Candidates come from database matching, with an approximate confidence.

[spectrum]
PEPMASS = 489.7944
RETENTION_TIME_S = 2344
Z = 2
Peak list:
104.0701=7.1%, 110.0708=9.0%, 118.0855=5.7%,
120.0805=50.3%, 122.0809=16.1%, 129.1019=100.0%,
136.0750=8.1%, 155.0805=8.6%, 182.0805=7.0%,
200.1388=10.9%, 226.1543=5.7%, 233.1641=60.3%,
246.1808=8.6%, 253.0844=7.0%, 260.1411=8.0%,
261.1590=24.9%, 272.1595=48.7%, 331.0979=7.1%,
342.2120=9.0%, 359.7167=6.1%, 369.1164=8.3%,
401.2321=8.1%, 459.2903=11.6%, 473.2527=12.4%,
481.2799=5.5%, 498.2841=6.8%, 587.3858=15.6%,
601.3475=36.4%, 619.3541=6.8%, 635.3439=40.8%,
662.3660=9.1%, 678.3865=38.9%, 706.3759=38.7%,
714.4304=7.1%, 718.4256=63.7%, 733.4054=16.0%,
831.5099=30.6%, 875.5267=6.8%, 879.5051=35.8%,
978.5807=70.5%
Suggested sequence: FLMKAAAKV (high, 99%)
Molecular formula: C46H79N11O10S
Monoisotopic mass: 977.5732 Da
Error: +1.1 ppm
Cleavages seen: 7 of 8
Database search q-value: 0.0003
Source protein: Telomeric repeat-binding factor 1 (TERF1, P54274)
Location: 255-263
Order not shown by the fragments: none
Annotation:
- 118.0855: y1
- 120.0805: immonium F
- 233.1641: a2
- 246.1808: y2
- 261.1590: b2
- 342.2120: internal KAAA
- 359.7167: y7 2+
- 459.2903: y5
- 481.2799: p-NH3 2+
- 587.3858: y6
- 662.3660: b6
- 718.4256: y7
- 733.4054: b7
- 831.5099: y8
- 978.5807: p

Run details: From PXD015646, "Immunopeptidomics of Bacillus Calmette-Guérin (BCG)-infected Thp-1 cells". Sample conditions: organism: Homo sapiens infected with Mycobacterium bovis BCG; strain: THP-1; material: macrophage-like cells (PMA-differentiated); treatment: infection with BCG-GFP; extract: HLA class I-bound peptides (W6/32 immunoprecipitation); fraction: pooled odd HPLC fractions. Keep in mind that nobody digested this sample with a protease before measuring it. The mass spectrometer used for acquisition was Orbitrap Fusion Lumos.